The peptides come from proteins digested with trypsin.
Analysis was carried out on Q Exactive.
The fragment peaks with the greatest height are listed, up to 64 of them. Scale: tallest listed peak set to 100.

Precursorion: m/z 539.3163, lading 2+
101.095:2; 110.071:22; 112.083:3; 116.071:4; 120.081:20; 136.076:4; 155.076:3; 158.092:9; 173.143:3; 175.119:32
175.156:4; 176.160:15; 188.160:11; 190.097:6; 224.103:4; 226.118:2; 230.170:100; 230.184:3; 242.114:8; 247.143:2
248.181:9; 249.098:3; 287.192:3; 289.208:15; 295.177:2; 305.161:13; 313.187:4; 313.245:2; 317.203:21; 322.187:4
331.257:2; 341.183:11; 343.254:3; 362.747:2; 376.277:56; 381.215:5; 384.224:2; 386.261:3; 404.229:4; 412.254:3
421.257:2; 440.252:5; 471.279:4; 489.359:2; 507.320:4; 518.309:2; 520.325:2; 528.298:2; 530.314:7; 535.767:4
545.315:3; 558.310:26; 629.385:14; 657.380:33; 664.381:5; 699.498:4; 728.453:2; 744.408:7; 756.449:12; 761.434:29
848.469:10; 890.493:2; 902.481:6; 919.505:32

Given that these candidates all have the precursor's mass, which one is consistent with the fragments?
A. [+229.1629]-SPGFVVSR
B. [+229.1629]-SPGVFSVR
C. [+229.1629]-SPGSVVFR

Choice C, [+229.1629]-SPGSVVFR. Matches among the b and y ions: 6 for A, 6 for B and 11 for C.

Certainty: very strong
Peak labels:
y1: 175.119
y2: 322.187
y3: 421.257
y4: 520.325
y6: 664.381
y7: 761.434
b1: 317.203
b3: 471.279
b4: 558.310
b5: 657.380
b6: 756.449
y1-NH3: 158.092
y2-NH3: 305.161
y3-NH3: 404.229
y5-H2O 2+: 295.177
y7-NH3: 744.408
a1: 289.208
a2: 386.261
a5: 629.385
a6: 728.453
prec-H2O 2+: 530.314
int(PGS-H2O): 224.103
int(PGS): 242.114
int(PGSV): 341.183
int(PGSVV): 440.252
immonium F: 120.081
whole tag: 230.170